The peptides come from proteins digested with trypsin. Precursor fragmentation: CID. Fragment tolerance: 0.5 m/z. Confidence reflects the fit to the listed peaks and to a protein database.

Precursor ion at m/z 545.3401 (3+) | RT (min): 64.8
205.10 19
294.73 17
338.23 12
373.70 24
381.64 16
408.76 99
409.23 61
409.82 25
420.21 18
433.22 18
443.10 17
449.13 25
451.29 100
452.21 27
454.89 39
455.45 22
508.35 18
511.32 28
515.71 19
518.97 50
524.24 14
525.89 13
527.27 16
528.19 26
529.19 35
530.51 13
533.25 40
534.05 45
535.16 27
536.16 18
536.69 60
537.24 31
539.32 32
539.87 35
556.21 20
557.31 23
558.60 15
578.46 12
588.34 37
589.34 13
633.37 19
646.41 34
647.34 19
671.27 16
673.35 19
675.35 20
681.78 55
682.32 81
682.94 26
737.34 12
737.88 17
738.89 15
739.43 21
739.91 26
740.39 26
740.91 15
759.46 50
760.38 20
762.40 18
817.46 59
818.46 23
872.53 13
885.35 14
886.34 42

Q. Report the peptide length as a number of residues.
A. A total of 9 residues.

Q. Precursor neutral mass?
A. A neutral mass of 1632.998 Da follows from (m/z − 1.00728) × 3.

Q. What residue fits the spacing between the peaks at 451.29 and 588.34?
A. The observed gap, 137.05, agrees with the residue mass of histidine (H), 137.06.

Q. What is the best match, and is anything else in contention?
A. (+304.21)-DILILSSHK(+304.21)
Probability correct: 0.99

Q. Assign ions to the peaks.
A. 294.73 (y2^2+); 338.23 (y3^2+); 381.64 (y4^2+); 420.21 (b1); 451.29 (y1); 452.21 (y1 iso1); 533.25 (b2); 539.32 (parent-18^3+); 588.34 (y2); 589.34 (y2 iso1); 646.41 (b3); 647.34 (b3 iso1); 675.35 (y3); 759.46 (b4); 760.38 (b4 iso1); 762.40 (y4); 872.53 (b5)

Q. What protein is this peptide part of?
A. Zinc finger protein 638 (ZNF638, Q14966), residues 934 to 942.

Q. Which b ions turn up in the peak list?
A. b1, b2, b3, b4 and b5.